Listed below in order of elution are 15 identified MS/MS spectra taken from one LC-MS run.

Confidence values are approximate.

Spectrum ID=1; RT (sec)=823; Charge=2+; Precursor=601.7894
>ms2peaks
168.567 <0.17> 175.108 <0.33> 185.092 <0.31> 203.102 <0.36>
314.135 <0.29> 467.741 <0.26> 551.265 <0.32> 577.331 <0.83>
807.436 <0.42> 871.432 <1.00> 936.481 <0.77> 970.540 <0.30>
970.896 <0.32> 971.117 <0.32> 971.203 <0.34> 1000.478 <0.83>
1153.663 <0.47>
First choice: TTEFM(ox)TGKGSK (highly likely)
Mods: oxidation on M5
Calculated mass: 1201.5649 Da
Precursor error: -0.5 ppm
Marked peaks: a2 at 175.108, b2-H2O at 185.092, b2 at 203.102, b3-H2O at 314.135, y10²⁺ at 551.265, y6 at 577.331, y8-CH4SO at 807.436, y8 at 871.432, y9-CH4SO at 936.481, y9 at 1000.478

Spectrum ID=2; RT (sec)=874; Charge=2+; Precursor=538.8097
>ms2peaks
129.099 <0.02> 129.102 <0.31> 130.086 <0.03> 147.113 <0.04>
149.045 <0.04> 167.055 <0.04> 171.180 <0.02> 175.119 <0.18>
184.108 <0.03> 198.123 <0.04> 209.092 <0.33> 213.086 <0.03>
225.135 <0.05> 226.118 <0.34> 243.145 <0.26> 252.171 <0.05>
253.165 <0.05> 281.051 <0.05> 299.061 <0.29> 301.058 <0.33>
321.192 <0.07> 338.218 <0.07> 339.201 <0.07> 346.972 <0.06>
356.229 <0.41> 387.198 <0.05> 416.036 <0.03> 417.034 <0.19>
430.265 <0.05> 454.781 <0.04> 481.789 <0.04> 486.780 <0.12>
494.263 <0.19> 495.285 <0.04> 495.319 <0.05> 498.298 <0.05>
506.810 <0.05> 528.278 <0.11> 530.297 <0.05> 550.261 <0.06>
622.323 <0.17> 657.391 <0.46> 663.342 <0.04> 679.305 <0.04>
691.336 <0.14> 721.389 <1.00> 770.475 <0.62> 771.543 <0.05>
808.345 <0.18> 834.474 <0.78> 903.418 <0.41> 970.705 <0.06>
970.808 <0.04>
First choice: NKIVQTM(ox)VK (almost certain)
Mods: oxidation on M7
Calculated mass: 1075.6060 Da
Precursor error: -1.0 ppm
Marked peaks: y1-H2O at 129.102, y1-NH3 at 130.086, y1 at 147.113, b2-H2O at 225.135, b2-NH3 at 226.118, b2 at 243.145, b3-H2O at 338.218, b3-NH3 at 339.201, b3 at 356.229, y4-CH4SO at 430.265, y8²⁺ at 481.789, y4 at 494.263, parent-CH4SO²⁺ at 506.810, parent-NH3²⁺ at 530.297, y5 at 622.323, y6-CH4SO at 657.391, y6 at 721.389, y7-CH4SO at 770.475, y7 at 834.474

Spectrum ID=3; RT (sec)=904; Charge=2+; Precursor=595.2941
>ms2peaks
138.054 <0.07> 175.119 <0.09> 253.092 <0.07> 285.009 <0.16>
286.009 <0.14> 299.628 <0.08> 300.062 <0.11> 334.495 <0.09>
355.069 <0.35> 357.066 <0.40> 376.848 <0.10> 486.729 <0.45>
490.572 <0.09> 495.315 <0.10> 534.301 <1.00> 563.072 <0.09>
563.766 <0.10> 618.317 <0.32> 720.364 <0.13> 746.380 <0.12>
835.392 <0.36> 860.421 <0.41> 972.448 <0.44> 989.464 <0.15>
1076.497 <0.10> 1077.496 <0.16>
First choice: ISENQSNLER (almost certain)
Mods: none
Calculated mass: 1188.5735 Da
Precursor error: +0.1 ppm
Marked peaks: y1 at 175.119, y5 at 618.317, y6 at 746.380, y7 at 860.421, y8 at 989.464, y9 at 1076.497
Likely interfering peptide: AM(ox)HDADPYVR [z=2] - y4 at 534.301, y6 at 720.364, y7 at 835.392, y8 at 972.448

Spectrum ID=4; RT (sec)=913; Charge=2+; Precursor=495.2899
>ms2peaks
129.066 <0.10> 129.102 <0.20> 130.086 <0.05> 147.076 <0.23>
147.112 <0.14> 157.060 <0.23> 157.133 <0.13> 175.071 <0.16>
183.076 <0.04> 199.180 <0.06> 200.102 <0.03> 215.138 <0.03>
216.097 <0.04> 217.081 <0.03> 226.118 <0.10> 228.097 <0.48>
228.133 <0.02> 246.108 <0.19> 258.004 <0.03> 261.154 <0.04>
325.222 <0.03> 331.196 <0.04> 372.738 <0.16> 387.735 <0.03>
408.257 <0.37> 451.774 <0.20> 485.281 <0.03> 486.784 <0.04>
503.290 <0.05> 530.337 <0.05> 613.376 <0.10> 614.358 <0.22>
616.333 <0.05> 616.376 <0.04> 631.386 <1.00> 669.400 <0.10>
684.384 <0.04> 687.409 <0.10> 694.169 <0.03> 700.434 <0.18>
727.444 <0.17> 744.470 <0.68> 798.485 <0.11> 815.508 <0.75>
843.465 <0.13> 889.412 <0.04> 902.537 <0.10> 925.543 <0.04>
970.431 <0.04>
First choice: SSAITRLNK (almost certain)
Mods: none
Calculated mass: 988.5665 Da
Precursor error: -1.3 ppm
Marked peaks: y1-H2O at 129.102, y1-NH3 at 130.086, a2 at 147.076, y1 at 147.112, b2-H2O at 157.060, b2 at 175.071, internal IT at 215.138, b3-H2O at 228.097, internal LN at 228.133, b3 at 246.108, y2 at 261.154, y6²⁺ at 372.738, y7²⁺ at 408.257, y8²⁺ at 451.774, internal TRLN at 485.281, y4 at 530.337, y5-H2O at 613.376, y5-NH3 at 614.358, b6 at 616.333, y5 at 631.386, y6-NH3 at 727.444, y6 at 744.470, y7-NH3 at 798.485, y7 at 815.508, b8 at 843.465, y8 at 902.537

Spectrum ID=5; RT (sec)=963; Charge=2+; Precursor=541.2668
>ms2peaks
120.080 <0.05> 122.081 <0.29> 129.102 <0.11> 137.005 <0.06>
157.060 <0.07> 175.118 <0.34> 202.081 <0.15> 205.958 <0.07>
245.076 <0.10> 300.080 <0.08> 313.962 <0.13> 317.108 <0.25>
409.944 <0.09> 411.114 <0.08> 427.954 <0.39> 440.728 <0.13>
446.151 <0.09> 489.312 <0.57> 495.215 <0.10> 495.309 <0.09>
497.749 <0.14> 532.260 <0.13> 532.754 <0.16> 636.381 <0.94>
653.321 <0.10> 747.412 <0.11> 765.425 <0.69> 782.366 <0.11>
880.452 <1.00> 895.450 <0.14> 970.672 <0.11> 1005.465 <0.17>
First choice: SNDEFSVKR (almost certain)
Mods: none
Calculated mass: 1080.5200 Da
Precursor error: -0.9 ppm
Marked peaks: imm F at 120.080, y1 at 175.118, b2 at 202.081, internal DE at 245.076, b3-NH3 at 300.080, b3 at 317.108, y7²⁺ at 440.728, b4 at 446.151, y4 at 489.312, y8²⁺ at 497.749, parent-H2O²⁺ at 532.260, parent-NH3²⁺ at 532.754, y5 at 636.381, y6-H2O at 747.412, y6 at 765.425, y7 at 880.452

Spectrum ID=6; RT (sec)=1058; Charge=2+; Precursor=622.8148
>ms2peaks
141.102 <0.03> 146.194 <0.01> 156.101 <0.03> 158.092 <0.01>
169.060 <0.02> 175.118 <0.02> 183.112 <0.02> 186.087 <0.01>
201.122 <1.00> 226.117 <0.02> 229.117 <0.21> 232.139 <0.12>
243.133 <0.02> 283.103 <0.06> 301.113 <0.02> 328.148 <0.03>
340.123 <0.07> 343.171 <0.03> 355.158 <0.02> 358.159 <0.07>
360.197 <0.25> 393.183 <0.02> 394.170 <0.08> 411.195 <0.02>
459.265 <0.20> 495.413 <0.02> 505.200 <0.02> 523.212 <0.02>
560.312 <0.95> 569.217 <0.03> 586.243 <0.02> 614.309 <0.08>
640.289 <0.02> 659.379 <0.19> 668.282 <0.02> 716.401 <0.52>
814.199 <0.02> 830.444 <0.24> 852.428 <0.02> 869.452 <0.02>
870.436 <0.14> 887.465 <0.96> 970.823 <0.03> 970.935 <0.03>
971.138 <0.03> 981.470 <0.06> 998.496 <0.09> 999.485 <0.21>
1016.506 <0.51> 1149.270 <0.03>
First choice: DIEGNGVTVQGR (almost certain)
Mods: none
Calculated mass: 1243.6157 Da
Precursor error: -0.5 ppm
Marked peaks: y1-NH3 at 158.092, y1 at 175.118, internal QG at 186.087, a2 at 201.122, b2 at 229.117, y2 at 232.139, internal IE at 243.133, internal EGN-H2O at 283.103, internal EGN at 301.113, y3-NH3 at 343.171, b3 at 358.159, y3 at 360.197, y4 at 459.265, y5 at 560.312, b6-NH3 at 569.217, b6 at 586.243, y6 at 659.379, b7-NH3 at 668.282, y7 at 716.401, y8 at 830.444, y9-H2O at 869.452, y9-NH3 at 870.436, y9 at 887.465, y10-H2O at 998.496, y10-NH3 at 999.485, y10 at 1016.506

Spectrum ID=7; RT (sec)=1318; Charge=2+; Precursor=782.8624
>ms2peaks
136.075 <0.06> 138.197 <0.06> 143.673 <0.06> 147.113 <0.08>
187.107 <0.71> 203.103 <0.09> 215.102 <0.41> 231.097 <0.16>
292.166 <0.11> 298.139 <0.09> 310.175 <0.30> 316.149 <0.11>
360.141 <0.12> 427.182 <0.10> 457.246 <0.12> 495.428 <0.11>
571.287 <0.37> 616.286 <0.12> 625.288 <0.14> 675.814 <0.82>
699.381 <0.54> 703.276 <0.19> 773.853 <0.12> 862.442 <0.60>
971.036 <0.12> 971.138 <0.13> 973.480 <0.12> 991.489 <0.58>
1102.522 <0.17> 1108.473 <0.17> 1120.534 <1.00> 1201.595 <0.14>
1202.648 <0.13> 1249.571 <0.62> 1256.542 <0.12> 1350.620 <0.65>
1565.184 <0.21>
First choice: DVTEEEYKNFYK (almost certain)
Mods: none
Calculated mass: 1563.7093 Da
Precursor error: +0.6 ppm
Marked peaks: imm Y at 136.075, y1 at 147.113, a2 at 187.107, internal TE-CO at 203.103, b2 at 215.102, internal TE at 231.097, y2-H2O at 292.166, b3-H2O at 298.139, y2 at 310.175, b3 at 316.149, internal TEE at 360.141, b4-H2O at 427.182, y3 at 457.246, y4 at 571.287, y9-H2O²⁺ at 616.286, y9²⁺ at 625.288, y10²⁺ at 675.814, y5 at 699.381, b6 at 703.276, parent-H2O²⁺ at 773.853, y6 at 862.442, y7-H2O at 973.480, y7 at 991.489, y8-H2O at 1102.522, b9 at 1108.473, y8 at 1120.534, y9 at 1249.571, y10 at 1350.620

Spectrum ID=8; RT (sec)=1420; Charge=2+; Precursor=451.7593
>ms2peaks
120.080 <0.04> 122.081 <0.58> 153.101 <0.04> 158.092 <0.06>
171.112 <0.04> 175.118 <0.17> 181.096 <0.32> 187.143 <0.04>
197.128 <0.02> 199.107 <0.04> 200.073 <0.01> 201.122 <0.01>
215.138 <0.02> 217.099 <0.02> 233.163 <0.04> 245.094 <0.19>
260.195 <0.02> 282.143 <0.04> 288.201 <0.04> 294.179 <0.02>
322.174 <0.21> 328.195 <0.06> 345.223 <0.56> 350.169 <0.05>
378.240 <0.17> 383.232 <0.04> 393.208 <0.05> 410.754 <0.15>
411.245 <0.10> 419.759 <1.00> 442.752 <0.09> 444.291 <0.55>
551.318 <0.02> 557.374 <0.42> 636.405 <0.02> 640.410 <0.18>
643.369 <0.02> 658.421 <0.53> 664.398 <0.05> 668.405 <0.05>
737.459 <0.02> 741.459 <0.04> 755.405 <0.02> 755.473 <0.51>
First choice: M(ox)PTLVGLR (almost certain)
Mods: oxidation on M1
Calculated mass: 901.5055 Da
Precursor error: -1.6 ppm
Marked peaks: y1-NH3 at 158.092, internal GL at 171.112, y1 at 175.118, b2-CH4SO at 181.096, internal TL-CO at 187.143, internal TL-H2O at 197.128, internal PT at 199.107, internal TL at 215.138, a2 at 217.099, b2 at 245.094, b3-CH4SO at 282.143, y2 at 288.201, y3-NH3 at 328.195, y3 at 345.223, y7²⁺ at 378.240, parent-CH4SO²⁺ at 419.759, parent-H2O²⁺ at 442.752, y4 at 444.291, b6-CH4SO at 551.318, y5 at 557.374, y6-H2O at 640.410, y6 at 658.421, b7-CH4SO at 664.398, y7-H2O at 737.459, y7 at 755.473

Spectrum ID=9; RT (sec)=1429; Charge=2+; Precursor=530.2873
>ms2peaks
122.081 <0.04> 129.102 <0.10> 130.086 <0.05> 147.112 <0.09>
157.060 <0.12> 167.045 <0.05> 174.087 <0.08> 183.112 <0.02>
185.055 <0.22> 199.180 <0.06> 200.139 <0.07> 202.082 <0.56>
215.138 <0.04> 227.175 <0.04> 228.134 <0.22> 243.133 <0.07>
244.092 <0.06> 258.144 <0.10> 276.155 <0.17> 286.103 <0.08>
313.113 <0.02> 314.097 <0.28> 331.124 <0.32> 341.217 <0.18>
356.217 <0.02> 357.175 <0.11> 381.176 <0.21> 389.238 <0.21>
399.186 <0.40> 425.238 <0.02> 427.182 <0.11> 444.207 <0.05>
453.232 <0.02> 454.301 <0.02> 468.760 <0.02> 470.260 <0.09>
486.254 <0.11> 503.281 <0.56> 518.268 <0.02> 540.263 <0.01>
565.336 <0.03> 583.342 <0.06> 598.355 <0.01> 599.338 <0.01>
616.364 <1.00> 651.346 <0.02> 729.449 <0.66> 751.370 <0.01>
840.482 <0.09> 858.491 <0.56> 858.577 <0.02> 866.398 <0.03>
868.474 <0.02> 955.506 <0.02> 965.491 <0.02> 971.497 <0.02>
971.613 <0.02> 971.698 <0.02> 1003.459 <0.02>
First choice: SNELINLEK (almost certain)
Mods: none
Calculated mass: 1058.5608 Da
Precursor error: -0.7 ppm
Marked peaks: y1-H2O at 129.102, y1-NH3 at 130.086, y1 at 147.112, a2 at 174.087, b2-NH3 at 185.055, internal LI-CO at 199.180, internal IN-CO at 200.139, b2 at 202.082, internal EL-CO at 215.138, internal LI at 227.175, internal IN at 228.134, internal EL at 243.133, internal NE at 244.092, y2-H2O at 258.144, y2 at 276.155, b3-H2O at 313.113, b3-NH3 at 314.097, b3 at 331.124, internal LIN at 341.217, internal ELI at 356.217, internal NEL at 357.175, y3 at 389.238, b4-NH3 at 427.182, b4 at 444.207, internal LINL at 454.301, internal NELI at 470.260, y4-NH3 at 486.254, y4 at 503.281, b5-NH3 at 540.263, y5-H2O at 598.355, y5-NH3 at 599.338, y5 at 616.364, y6 at 729.449, y7-H2O at 840.482, y7 at 858.491, y8-NH3 at 955.506

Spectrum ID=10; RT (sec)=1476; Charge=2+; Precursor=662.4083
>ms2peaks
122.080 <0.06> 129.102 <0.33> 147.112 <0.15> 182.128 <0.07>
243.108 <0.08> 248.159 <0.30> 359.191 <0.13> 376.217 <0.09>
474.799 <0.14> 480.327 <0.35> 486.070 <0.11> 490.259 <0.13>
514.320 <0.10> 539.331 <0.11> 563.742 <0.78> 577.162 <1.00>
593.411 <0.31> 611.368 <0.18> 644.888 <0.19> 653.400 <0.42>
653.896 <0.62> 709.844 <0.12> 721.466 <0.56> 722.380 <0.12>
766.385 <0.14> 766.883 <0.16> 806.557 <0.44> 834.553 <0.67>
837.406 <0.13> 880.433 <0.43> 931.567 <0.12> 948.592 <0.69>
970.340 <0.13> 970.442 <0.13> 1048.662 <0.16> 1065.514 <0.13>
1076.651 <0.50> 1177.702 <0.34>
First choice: RPLILQLNQTK (almost certain)
Mods: none
Calculated mass: 1322.8034 Da
Precursor error: -1.0 ppm
Marked peaks: y1-H2O at 129.102, y1 at 147.112, internal NQ at 243.108, y2 at 248.159, y3-NH3 at 359.191, y3 at 376.217, b8²⁺ at 474.799, b4 at 480.327, y4 at 490.259, b5 at 593.411, parent-H2O²⁺ at 653.400, parent-NH3²⁺ at 653.896, b6 at 721.466, a7 at 806.557, b7 at 834.553, b8-NH3 at 931.567, b8 at 948.592, a9 at 1048.662, b9 at 1076.651, b10 at 1177.702

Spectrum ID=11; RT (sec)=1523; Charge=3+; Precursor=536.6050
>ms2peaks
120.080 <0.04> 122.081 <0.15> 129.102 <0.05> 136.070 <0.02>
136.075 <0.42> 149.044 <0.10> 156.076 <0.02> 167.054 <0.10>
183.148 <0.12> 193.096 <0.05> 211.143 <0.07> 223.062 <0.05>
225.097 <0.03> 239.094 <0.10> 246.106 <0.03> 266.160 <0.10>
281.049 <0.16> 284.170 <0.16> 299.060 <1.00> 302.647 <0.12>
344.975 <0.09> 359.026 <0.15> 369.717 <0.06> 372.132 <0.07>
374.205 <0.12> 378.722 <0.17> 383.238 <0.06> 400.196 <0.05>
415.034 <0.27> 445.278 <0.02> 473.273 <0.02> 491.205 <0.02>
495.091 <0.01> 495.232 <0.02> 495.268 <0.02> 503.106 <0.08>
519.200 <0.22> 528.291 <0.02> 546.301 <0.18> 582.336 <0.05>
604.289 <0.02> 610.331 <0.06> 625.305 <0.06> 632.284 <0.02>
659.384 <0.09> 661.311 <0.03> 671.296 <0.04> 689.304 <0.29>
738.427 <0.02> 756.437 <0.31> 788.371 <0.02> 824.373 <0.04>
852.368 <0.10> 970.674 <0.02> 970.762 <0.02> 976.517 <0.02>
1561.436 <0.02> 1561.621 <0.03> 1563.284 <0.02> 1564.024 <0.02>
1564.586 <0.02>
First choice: HSM(ox)FIGYPIYVHK (almost certain)
Mods: oxidation on M3
Calculated mass: 1606.7966 Da
Precursor error: -2.1 ppm
Marked peaks: imm F at 120.080, y1-H2O at 129.102, imm Y at 136.075, b2 at 225.097, y2-H2O at 266.160, y2 at 284.170, b3 at 372.132, internal YPI at 374.205, y6²⁺ at 378.722, y3 at 383.238, internal YVH at 400.196, internal PIYV at 473.273, a4 at 491.205, b4 at 519.200, y4-H2O at 528.291, y4 at 546.301, a5 at 604.289, y10-NH3²⁺ at 610.331, b6-CH4SO at 625.305, b5 at 632.284, y5 at 659.384, a6 at 661.311, b6-H2O at 671.296, b6 at 689.304, y6 at 756.437, b7-CH4SO at 788.371, a7 at 824.373, b7 at 852.368, y8 at 976.517

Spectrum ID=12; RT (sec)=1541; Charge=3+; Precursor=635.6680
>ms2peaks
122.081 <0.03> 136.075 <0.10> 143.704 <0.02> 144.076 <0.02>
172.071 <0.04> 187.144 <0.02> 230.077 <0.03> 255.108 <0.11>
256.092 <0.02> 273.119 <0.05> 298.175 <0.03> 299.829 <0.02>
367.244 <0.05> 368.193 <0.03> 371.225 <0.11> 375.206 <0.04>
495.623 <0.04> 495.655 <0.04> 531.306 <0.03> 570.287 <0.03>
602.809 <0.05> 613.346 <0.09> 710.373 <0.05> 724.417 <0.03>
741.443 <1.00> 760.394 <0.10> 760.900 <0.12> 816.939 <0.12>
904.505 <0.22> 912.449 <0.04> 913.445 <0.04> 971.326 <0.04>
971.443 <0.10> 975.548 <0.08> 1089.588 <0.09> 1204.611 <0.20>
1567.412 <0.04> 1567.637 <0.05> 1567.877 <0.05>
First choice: NGTLTTIDNAYPIRPMK (almost certain)
Mods: none
Calculated mass: 1903.9826 Da
Precursor error: -0.2 ppm
Marked peaks: imm Y at 136.075, a2 at 144.076, b2 at 172.071, internal DN at 230.077, b3-H2O at 255.108, b3-NH3 at 256.092, b3 at 273.119, internal PIR at 367.244, b4-H2O at 368.193, y6²⁺ at 371.225, y3 at 375.206, y4 at 531.306, b6-H2O at 570.287, y10²⁺ at 602.809, y6-NH3 at 724.417, y6 at 741.443, y13²⁺ at 760.394, y13²⁺ isotope at 760.900, y14²⁺ at 816.939, y7 at 904.505, y8 at 975.548, y9 at 1089.588, y10 at 1204.611

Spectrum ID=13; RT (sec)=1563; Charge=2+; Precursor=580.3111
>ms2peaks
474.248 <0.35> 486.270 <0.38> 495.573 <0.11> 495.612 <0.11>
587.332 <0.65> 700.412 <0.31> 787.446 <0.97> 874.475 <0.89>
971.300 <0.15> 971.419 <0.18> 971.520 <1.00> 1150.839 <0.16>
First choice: STPSSILAMPR (almost certain)
Mods: none
Calculated mass: 1158.6067 Da
Precursor error: +0.8 ppm
Marked peaks: y4 at 474.248, y9²⁺ at 486.270, y5 at 587.332, y6 at 700.412, y7 at 787.446, y8 at 874.475, y9 at 971.520

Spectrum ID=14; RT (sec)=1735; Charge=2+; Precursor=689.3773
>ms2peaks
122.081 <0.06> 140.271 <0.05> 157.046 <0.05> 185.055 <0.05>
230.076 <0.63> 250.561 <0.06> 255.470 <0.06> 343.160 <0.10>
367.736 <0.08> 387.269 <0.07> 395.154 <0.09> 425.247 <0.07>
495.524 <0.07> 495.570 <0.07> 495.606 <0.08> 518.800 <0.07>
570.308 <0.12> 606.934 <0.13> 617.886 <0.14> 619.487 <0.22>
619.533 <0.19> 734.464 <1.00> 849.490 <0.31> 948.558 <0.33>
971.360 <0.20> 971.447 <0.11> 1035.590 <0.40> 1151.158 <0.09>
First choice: DNLSVDPLHVLR (almost certain)
Mods: none
Calculated mass: 1376.7412 Da
Precursor error: -0.8 ppm
Marked peaks: b2 at 230.076, b3 at 343.160, y6²⁺ at 367.736, y3 at 387.269, y7²⁺ at 425.247, y6 at 734.464, y7 at 849.490, y8 at 948.558, y9 at 1035.590

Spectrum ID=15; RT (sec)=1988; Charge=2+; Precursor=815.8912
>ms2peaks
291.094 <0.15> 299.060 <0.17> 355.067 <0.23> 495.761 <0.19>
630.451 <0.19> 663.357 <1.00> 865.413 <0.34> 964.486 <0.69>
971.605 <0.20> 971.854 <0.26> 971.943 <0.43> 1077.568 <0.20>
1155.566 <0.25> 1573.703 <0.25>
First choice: STSDYLVSDFPFPR (highly likely)
Mods: none
Calculated mass: 1629.7675 Da
Precursor error: +0.2 ppm
Marked peaks: y5 at 663.357, y7 at 865.413, y8 at 964.486, y9 at 1077.568

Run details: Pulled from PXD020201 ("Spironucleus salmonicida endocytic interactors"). The biological material was derived from Spironucleus salmonicida. The study looks at the endocytic system of Giardia lamblia and related metamonads, including clathrin heavy chain (CHC) and light chain across lineages. For Spironucleus salmonicida, HA-tagged CHC interactors were identified by native (non-cross-linked) co-immunoprecipitation, with co-IPs from non-transgenic wild-type parasites as controls. Native anti-HA co-immunoprecipitation from wild-type and HA-CHC transgenic S. salmonicida trophozoites without cross-linking; SDS-PAGE, Instant blue staining, in-gel trypsin digestion; label-free LC-MS/MS on Orbitrap Fusion Lumos; Scaffold spectral-count filtering. Conditions of this sample: extract: native anti-HA co-immunoprecipitation eluate. Cleavage enzyme: trypsin. Instrument = Orbitrap Fusion Lumos.